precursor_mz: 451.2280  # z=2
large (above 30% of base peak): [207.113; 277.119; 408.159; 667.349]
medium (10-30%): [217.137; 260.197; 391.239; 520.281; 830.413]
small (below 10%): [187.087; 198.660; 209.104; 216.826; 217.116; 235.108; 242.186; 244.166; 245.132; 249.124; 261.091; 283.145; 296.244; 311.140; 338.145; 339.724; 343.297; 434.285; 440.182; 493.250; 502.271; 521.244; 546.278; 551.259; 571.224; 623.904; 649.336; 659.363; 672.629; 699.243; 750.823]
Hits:
1) AYFEMLK	high, 99%
Modified residues: none | Error: -0.1 ppm | Source protein: Urea amidolyase (DUR1,2, P32528) | Position in protein: 617-623 | Residues whose order the peaks leave open: L6-K7
Ion assignments:
a2	207.113
int(ML-CO)	217.137
b2	235.108
y2-H2O	242.186
int(ML)	245.132
int(FE-CO)	249.124
y2	260.197
int(EM)	261.091
int(FE)	277.119
int(YF-CO)	283.145
int(YF)	311.140
y3	391.239
int(FEM)	408.159
int(YFE)	440.182
y4-H2O	502.271
y4	520.281
int(FEML)	521.244
int(YFEM)	571.224
y5-H2O	649.336
y5	667.349
y6	830.413

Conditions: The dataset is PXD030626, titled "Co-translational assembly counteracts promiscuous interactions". organism=Saccharomyces cerevisiae. Experimental condition: material: affinity pull-down eluate. Digestion was done with trypsin. Instrument: Orbitrap Fusion Lumos. Fragments with a clear isotope pattern were recalculated as singly charged ions.